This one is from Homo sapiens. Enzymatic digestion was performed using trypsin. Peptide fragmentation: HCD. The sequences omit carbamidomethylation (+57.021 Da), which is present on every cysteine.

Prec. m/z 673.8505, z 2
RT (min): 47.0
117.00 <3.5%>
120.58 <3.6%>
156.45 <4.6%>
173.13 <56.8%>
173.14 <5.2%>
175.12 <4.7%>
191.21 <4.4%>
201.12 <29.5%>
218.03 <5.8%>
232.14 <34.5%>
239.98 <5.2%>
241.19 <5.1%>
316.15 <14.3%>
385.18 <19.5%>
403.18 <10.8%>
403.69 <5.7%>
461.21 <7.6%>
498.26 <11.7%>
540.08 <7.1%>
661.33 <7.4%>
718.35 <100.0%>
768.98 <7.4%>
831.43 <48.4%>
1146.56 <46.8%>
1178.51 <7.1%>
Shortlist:
1. SISDLIGSLNN[Deamidated]GR | 95%
Chemical formula: C55H95N17O22; Mass error: +2.0 ppm; Matched intensity: 82%; Protein: DNA repair endonuclease XPF (ERCC4, Q92889); Residues: 728-740; Organism: Homo sapiens; Observed mass: 1345.686 Da; Order taken from the database: S1-I2, S3-D4, S8-L9, N10-N11
Fragment assignments: y7 at 718.35, a2 at 173.13, y8 at 831.43, y11 at 1146.56, y2 at 232.14, b2 at 201.12, int. ISD at 316.15, b5-H2O at 498.26, b4 at 403.18, y4 at 461.21, y6 at 661.33, y1 at 175.12